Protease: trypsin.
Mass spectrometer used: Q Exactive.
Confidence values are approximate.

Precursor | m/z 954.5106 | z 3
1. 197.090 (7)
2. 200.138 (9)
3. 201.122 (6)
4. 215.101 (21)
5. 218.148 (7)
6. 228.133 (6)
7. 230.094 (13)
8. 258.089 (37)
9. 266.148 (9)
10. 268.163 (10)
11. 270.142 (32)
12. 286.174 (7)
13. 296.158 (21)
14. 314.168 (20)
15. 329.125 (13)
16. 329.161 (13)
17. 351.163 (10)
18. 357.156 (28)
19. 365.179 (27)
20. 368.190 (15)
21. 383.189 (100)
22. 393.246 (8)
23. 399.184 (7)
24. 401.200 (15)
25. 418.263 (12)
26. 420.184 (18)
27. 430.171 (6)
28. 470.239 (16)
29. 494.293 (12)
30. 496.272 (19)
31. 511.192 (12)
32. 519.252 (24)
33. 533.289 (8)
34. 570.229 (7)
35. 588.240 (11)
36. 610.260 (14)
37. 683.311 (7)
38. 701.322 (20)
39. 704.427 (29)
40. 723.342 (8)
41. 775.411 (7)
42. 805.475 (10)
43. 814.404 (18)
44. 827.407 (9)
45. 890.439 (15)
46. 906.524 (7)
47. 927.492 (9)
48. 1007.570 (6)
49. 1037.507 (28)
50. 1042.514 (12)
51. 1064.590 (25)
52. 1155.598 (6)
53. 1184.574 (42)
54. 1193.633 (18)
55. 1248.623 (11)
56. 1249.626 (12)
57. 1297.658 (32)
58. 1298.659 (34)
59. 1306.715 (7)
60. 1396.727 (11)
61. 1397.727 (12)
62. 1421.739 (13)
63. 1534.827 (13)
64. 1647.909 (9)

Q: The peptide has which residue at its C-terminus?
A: K (lysine).

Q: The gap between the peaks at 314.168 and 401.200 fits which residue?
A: That is a gap of 87.032, so it matches serine (S) (residue mass 87.032).

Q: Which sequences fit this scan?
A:
* [Acetyl]-ATVSIPAC[Carbamidomethyl]TSALLLDIEGTTTPITFVK - 99%

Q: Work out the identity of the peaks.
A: 197.090 = b2-H2O; 215.101 = b2; 286.174 = a3; 296.158 = b3-H2O; 314.168 = b3; 329.125 = internal-PAC[Carbamidomethyl]; 383.189 = b4-H2O; 393.246 = y3; 401.200 = b4; 430.171 = internal-PAC[Carbamidomethyl]T; 494.293 = y4; 496.272 = b5-H2O; 588.240 = internal-PAC[Carbamidomethyl]TSA; 704.427 = y6; 805.475 = y7; 906.524 = y8; 1007.570 = y9; 1064.590 = y10; 1193.633 = y11; 1306.715 = y12; 1421.739 = y13; 1534.827 = y14; 1647.909 = y15

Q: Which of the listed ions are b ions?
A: b2, b3 and b4.

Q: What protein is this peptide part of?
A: Enolase-phosphatase E1 (ENOPH1, A0A671WKJ3), residues 2 to 28.

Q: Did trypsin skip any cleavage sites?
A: Missed sites: 0.